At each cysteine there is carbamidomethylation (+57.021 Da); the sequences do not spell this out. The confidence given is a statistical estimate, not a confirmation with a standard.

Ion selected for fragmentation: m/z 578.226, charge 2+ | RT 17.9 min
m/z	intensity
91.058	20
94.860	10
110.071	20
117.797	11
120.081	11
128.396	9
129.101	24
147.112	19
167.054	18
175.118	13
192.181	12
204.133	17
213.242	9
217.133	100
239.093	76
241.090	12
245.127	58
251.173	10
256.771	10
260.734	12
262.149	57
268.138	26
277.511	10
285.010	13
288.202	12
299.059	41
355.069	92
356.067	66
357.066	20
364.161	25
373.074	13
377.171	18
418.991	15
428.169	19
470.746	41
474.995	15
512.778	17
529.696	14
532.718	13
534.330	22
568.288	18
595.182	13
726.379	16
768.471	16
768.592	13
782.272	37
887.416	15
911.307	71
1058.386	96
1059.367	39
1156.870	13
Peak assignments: y1 +K 147.11, y2 +G 204.13, y3 +C 364.16, y6 +CEE 782.27, y7 +E 911.31, y8 +F 1058.39, y8++ 529.70, b2 +PF 245.13, y1-H2O 129.10, a2 217.13, immonium F 120.08
Putative IDs:
* PFECEECGK, fair
* PFECQ(+0.98)ECGK, speculative
Different peptides fit this precursor.

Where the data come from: Origin (species): Homo sapiens. The sample: strain: U2OS; extract: His10-SUMO-2 conjugate purification (denaturing). The protein sample was treated with trypsin for digestion. Fragmentation type: HCD.